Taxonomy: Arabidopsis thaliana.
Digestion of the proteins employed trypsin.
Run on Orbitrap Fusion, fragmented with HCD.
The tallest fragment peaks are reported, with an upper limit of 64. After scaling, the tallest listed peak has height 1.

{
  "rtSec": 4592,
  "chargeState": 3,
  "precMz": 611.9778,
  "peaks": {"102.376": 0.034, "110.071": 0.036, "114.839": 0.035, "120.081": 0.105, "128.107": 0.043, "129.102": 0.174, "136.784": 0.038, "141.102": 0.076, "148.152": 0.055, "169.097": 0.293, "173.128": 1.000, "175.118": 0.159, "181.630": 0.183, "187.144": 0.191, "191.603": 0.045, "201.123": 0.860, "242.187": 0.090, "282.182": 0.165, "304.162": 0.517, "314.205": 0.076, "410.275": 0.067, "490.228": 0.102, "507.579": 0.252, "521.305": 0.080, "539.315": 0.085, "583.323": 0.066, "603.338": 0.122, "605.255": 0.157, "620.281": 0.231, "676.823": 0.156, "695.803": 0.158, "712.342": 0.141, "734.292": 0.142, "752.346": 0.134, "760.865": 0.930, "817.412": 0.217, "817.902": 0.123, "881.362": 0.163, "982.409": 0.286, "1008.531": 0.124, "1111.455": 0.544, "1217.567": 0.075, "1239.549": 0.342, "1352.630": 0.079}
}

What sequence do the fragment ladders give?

Since the precursor at m/z 611.9778 has charge 3+, its neutral mass is 1832.912 Da.

For the y series, read from the C-terminus and start from water plus a proton (19.018):
y1 175.118: +156.100 = R
y2 304.162: +129.044 = E
y 490.228: +186.066 = perhaps W, or A + D, or E + G (order unknown)
y 605.255: +115.027 = D
y 734.292: +129.037 = E
y 881.362: +147.070 = F
y 982.409: +101.047 = T
y 1111.455: +129.046 = E
y 1239.549: +128.094 = K
y 1352.630: +113.081 = L/I
Beyond the last y ion, up to the whole peptide (MH+): 481.29 = an unresolved gap

b-ion series, N-terminus onward, starting at 1.007 (a proton):
b2 201.123: +200.116 = perhaps L/I + S, or T + V (order unknown)
b3 314.205: +113.082 = L/I

Joining the ladders at b 314.205 and y 1352.630: 168.09 = perhaps A + P (order unknown)

Putting the steps together: {200.116}L{168.09}LKETFED{186.066}ER. This is not a full sequence. Leu and Ile weigh the same, so both are written L.

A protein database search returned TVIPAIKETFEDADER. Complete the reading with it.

TV accounts for the 200.116 gap (calc. 200.116).
PA accounts for the 168.09 gap (calc. 168.090).
AD accounts for the 186.066 gap (calc. 186.064).
Total: 1832.916 Da calculated, 1832.912 Da from the precursor.

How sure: 0.99
Assigned peaks: immonium F = 120.081; internal-PA-CO = 141.102; internal-PA = 169.097; a2 = 173.128; y1 = 175.118; b2 = 201.123; internal-IK = 242.187; internal-IPA = 282.182; y2 = 304.162; b3 = 314.205; internal-PAIK = 410.275; y4 = 490.228; y13^3+ = 507.579; internal-PAIKE = 539.315; y5 = 605.255; y10^2+ = 620.281; y11^2+ = 676.823; y12^2+ = 712.342; y6 = 734.292; y13-NH3^2+ = 752.346; y13^2+ = 760.865; y14^2+ = 817.412; y7 = 881.362; y8 = 982.409; y9 = 1111.455; y10 = 1239.549; y11 = 1352.630